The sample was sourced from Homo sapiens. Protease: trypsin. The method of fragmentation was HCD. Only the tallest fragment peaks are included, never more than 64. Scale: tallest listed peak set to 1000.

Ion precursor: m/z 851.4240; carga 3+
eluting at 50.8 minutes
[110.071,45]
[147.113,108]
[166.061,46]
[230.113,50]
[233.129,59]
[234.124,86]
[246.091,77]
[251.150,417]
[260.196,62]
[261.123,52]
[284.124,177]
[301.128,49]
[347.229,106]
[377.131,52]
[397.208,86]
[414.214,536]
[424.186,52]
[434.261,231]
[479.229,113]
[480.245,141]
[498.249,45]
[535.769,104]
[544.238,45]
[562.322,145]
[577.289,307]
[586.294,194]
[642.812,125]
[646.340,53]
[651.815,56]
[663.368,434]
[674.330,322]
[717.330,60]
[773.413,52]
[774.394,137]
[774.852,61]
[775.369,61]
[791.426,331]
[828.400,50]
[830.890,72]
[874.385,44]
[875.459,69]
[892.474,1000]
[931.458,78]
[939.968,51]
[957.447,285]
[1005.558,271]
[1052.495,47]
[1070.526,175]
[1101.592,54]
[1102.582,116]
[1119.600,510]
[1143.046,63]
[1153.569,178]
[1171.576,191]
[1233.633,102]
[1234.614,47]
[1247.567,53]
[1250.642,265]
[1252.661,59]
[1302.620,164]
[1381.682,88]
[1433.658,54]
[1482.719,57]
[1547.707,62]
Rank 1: LHYPYPGELTMMNLTQTQSSLK
Chance of being right: 99%
Modifications: none
Molecular formula: C113H178N28O35S2
Calculated mass: 2551.2451 Da
Mass error: +2.0 ppm
Protein match: PR domain zinc finger protein 1 (PRDM1, O75626)
Location: 208-229
Species: Homo sapiens
Precursor neutral mass: 2551.250 Da
Order taken from the database: L1-H2, P4-Y5, P6-G7
Ions assigned:
m/z 147.113: y1
m/z 260.196: y2
m/z 347.229: y3
m/z 434.261: y4
m/z 562.322: y5
m/z 663.368: y6
m/z 791.426: y7
m/z 892.474: y8
m/z 1005.558: y9
m/z 1119.600: y10
m/z 1250.642: y11
m/z 1381.682: y12
m/z 1482.719: y13
m/z 939.968: y17^2
m/z 251.150: b2
m/z 414.214: b3
m/z 674.330: b5
m/z 828.400: b7
m/z 957.447: b8
m/z 479.229: b8^2
m/z 1070.526: b9
m/z 535.769: b9^2
m/z 1171.576: b10
m/z 586.294: b10^2
m/z 1302.620: b11
m/z 651.815: b11^2
m/z 1433.658: b12
m/z 717.330: b12^2
m/z 1547.707: b13
m/z 830.890: b14^2
m/z 646.340: y6-NH3
m/z 773.413: y7-H2O
m/z 774.394: y7-NH3
m/z 1101.592: y10-H2O
m/z 1102.582: y10-NH3
m/z 931.458: y17-NH3^2
m/z 1143.046: y20-NH3^2
m/z 1153.569: b10-H2O
m/z 577.289: b10-H2O^2
m/z 642.812: b11-H2O^2
m/z 230.113: int(TQ)
m/z 233.129: int(YP-CO)
m/z 246.091: int(MN)
m/z 261.123: int(YP)
m/z 284.124: int(PGE)
m/z 301.128: int(HY)
m/z 377.131: int(MMN)
m/z 397.208: int(PGEL)
m/z 424.186: int(YPY)
m/z 544.238: int(PYPGE)
m/z 110.071: immonium H